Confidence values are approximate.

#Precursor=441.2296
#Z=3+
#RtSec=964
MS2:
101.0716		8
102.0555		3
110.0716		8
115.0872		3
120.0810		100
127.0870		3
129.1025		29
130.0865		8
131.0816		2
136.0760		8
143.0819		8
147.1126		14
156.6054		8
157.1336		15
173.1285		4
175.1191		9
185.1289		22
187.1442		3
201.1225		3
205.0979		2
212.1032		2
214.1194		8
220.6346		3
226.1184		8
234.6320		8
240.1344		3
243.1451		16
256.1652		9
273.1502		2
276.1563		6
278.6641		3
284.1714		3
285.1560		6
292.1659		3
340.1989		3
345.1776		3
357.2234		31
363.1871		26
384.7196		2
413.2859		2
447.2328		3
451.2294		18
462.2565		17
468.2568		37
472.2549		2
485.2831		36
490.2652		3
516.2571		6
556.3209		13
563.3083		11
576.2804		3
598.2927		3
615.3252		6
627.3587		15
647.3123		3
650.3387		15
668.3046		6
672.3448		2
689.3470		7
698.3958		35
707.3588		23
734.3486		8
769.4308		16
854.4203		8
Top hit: not identified

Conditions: enzyme=trypsin. Instrument = Q Exactive HF.